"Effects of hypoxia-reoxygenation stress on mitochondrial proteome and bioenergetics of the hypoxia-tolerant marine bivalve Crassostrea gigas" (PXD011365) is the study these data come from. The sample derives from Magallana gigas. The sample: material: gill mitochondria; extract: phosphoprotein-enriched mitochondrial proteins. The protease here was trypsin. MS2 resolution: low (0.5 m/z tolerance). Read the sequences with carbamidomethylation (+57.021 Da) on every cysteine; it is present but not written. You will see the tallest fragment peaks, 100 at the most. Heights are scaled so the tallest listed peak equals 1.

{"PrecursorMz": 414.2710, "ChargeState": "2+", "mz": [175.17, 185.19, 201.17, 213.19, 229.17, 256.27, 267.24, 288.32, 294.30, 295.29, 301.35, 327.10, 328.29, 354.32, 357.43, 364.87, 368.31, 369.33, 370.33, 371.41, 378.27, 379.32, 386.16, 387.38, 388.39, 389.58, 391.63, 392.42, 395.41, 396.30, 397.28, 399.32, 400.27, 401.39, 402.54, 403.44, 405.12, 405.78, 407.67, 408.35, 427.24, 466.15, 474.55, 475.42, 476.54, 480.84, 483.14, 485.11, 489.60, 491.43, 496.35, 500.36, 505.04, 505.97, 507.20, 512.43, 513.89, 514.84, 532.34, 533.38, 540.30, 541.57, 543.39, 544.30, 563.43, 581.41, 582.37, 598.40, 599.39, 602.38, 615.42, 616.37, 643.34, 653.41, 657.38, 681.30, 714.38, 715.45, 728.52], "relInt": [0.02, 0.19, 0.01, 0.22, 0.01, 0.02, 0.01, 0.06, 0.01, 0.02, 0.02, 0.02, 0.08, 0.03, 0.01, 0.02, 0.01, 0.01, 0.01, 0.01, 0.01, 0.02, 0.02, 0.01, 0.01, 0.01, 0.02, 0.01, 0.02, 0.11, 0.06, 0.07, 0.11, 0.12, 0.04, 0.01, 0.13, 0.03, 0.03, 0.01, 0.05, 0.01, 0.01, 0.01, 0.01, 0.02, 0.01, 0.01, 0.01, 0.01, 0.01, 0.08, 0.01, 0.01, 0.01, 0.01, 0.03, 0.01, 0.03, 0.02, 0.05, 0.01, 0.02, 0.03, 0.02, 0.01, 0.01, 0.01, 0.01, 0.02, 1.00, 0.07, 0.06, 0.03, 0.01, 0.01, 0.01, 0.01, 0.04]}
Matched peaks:
615.42 → y(5)
213.19 → b(2)
185.19 → a(2)
405.12 → prec-H2O++
401.39 → y(3)
500.36 → y(4)
328.29 → b(3)
616.37 → y(5) isotope
399.32 → a(4)
288.32 → y(2)
540.30 → b(5)
427.24 → b(4)
728.52 → y(6)
402.54 → y(3) isotope
653.41 → b(6)
Match: VLDVLIR, high, 99%
Modifications: none
Share of listed intensity explained: 64%
Measured neutral mass: 826.527 Da